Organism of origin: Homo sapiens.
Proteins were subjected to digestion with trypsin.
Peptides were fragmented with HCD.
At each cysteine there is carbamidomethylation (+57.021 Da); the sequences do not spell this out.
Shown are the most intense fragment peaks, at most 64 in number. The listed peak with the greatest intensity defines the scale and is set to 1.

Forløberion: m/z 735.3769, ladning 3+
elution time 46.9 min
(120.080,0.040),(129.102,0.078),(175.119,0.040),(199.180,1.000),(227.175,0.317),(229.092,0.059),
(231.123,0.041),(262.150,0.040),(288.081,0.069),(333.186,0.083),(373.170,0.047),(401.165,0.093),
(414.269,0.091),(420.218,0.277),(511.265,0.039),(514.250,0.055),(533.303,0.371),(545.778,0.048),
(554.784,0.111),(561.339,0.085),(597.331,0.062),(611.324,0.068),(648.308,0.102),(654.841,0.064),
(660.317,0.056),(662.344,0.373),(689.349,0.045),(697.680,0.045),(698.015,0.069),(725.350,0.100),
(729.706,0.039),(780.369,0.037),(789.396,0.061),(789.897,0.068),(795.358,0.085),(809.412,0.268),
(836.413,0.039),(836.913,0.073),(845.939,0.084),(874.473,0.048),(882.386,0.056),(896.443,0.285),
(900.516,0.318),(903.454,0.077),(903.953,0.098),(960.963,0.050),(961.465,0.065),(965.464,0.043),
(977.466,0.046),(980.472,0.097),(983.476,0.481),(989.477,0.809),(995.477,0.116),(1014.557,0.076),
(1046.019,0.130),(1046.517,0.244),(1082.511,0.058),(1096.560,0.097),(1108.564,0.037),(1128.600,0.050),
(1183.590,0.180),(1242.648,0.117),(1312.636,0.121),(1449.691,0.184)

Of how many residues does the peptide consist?
The peptide is 20 residues long.

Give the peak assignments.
{"120.080": "immonium F", "175.119": "y1", "199.180": "a2", "227.175": "b2", "262.150": "y2", "288.081": "internal-GDD", "333.186": "y3", "401.165": "internal-LGDD", "420.218": "y4", "511.265": "b9++", "514.250": "b5", "533.303": "y5", "545.778": "b10-H2O++", "554.784": "b10++", "611.324": "b11++", "648.308": "y12-NH3++", "654.841": "b12++", "662.344": "y6", "689.349": "b13-H2O++", "697.680": "y19+++", "698.015": "y19+++ iso1", "725.350": "y13++", "729.706": "precursor-NH3+++", "789.396": "y14++", "789.897": "y14++ iso1", "809.412": "y7", "836.413": "b15++", "836.913": "b15++ iso1", "845.939": "y15++", "874.473": "b8-H2O", "896.443": "y8", "903.454": "y16++", "903.953": "y16++ iso1", "960.963": "y17++", "961.465": "y17++ iso1", "965.464": "y9-H2O", "980.472": "y18-H2O++", "983.476": "y9", "989.477": "y18++", "1046.019": "y19++", "1046.517": "y19++ iso1", "1096.560": "y10", "1108.564": "b10", "1183.590": "y11", "1312.636": "y12", "1449.691": "y13"}

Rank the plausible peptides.
LLGDDLKHESLSSFELSASR (confident, 99%)